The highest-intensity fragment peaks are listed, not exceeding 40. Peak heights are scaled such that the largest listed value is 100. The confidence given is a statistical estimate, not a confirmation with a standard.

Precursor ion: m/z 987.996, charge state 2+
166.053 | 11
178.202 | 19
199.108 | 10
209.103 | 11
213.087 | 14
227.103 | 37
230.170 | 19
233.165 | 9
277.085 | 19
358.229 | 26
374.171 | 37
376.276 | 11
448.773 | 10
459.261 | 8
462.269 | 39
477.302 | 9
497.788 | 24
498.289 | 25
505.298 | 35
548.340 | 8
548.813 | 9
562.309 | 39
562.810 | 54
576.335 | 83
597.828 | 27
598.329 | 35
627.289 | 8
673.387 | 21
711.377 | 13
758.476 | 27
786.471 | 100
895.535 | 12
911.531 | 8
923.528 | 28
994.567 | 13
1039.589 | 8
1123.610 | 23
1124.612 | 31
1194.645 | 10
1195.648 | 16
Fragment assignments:
166.053: y1
358.229: b1
505.298: b2
576.335: b3
673.387: b4
786.471: b5
923.528: b6
994.567: b7
497.788: b7^2+
1123.610: b8
562.309: b8^2+
1194.645: b9
597.828: b9^2+
277.085: y2-H2O
477.302: a2
548.340: a3
758.476: a5
895.535: a6
199.108: int. PE-CO
209.103: int. HA
227.103: int. PE
374.171: int. PEF
230.170: whole tag
498.289: b7^2+ iso1
562.810: b8^2+ iso1
598.329: b9^2+ iso1
1124.612: b8 iso1
Interpretation: [TMT6plex]-QFAPIHAEAPEFIEM[Oxidation]
P(correct): 99%
Molecular formula: C88[13C]4H136N19[15N]O26S; Theoretical neutral mass: 1973.9760 Da; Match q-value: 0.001; Precursor neutral mass: 1973.977 Da; Peptide ends: one end was not made by the enzyme; Order taken from the database: P10-E14

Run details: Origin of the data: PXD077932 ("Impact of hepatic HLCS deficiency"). In terms of species, the sample is from Mus musculus. Sample conditions: run type: fraction series; material: liver; genotype: Hlcs floxed; time: 24 h fasted; tmt mix: eGFP-injected control and iCre-injected Hlcs liver knockout; fraction: 15. Peptides were produced with trypsin as the protease. The instrument was Orbitrap Fusion Lumos, and the fragmentation method was HCD.